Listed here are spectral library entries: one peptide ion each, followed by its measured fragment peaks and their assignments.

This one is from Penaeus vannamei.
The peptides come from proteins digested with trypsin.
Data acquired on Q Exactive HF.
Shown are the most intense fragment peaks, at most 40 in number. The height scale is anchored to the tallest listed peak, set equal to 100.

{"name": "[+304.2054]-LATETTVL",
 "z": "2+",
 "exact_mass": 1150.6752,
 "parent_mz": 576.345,
 "mz": [110.07,745.31,441.69,175.12,559.32,418.29,658.39,903.51,489.33,771.47,460.25,102.06,719.42,136.08,477.71,477.21,590.38,351.21,802.46,451.31,201.18,749.33,443.69,443.26,305.21,132.10,717.32,273.12,572.37,219.19,427.69,842.51,274.19,231.17,167.08,452.26,156.08,145.10,355.07,185.09],
 "abundance": [100,40,39,38,23,22,21,21,18,17,17,14,14,14,13,13,12,11,10,10,10,10,10,10,10,9,9,9,9,9,9,8,8,8,8,8,7,7,7,7],
 "annotation": ["","","","","","b(1)","","b(6)-H2O","b(2)","","","E immonium","b(4)","","","","b(3)","","b(5)-H2O","","","","","","whole tag","y(1)","","","b(3)-H2O","","","","","y(2)","","","","","",""]}
Reliability: confident

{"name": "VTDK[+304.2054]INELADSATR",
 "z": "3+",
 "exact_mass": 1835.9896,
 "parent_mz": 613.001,
 "mz": [175.12,253.08,136.08,255.09,219.19,434.24,201.18,620.30,507.28,976.47,436.25,305.21,508.34,733.38,271.18,665.36,451.31,110.07,326.12,287.10,324.12,143.10,649.38,145.10,173.13,862.43,203.18,549.26,147.11,186.10,201.12,221.19,388.28,163.11,357.07,141.09,666.36,566.29,244.09,548.34],
 "abundance": [100,72,50,46,44,44,43,41,39,38,36,34,33,32,30,30,27,26,26,25,24,21,20,19,19,18,18,17,15,15,15,15,15,14,13,13,13,12,12,12],
 "annotation": ["y(1)","","","","","y(4)","","y(6)","","y(9)","","","","y(7)","","","","","","","","","int TDK[+304.2054]","","a(2)","y(8)","","y(5)","","","b(2)","","","","","","","","",""]}
Reliability: confident